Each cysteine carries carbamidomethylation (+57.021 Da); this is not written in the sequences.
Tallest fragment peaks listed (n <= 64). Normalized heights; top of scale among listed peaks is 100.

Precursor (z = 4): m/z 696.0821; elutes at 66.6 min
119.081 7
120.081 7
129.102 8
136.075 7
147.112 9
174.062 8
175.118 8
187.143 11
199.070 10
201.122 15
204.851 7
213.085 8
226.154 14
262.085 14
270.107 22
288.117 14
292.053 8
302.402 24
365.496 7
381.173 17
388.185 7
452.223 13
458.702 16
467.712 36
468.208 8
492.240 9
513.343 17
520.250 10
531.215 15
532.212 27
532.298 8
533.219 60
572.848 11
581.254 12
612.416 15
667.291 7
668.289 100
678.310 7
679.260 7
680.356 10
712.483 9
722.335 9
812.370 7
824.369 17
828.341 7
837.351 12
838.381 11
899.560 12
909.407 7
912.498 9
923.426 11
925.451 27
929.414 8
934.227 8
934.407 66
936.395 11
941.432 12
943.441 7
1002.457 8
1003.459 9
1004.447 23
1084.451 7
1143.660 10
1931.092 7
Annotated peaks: y(1) = 175.12; b(2) = 213.09; int. PPAD = 381.17; y(3)-NH3 = 388.19; y(8)-H2O++ = 458.70; y(8)++ = 467.71; y(4) = 492.24; y(6) = 722.34; b(7) = 812.37; y(7) = 837.35; b(8) = 925.45; y(8) = 934.41
Match: [Delta:H(2)C(2)]-EGVQKEDIPPADLSDQVPDTESETR (confidence 40%)
Precursor neutral mass: 2780.299 Da

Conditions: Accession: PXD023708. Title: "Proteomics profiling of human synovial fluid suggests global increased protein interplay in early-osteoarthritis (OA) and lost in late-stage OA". Sample source (organism): Homo sapiens. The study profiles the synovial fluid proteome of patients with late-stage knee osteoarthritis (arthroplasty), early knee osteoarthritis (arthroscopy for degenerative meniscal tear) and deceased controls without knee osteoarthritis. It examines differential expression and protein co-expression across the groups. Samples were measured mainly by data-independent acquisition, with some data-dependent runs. Sample conditions: material: synovial fluid; clinical group: knee osteoarthritis. Enzymatic digestion was performed using trypsin. Mass spectrometer: Q Exactive HF-X. Fragmentation method: HCD.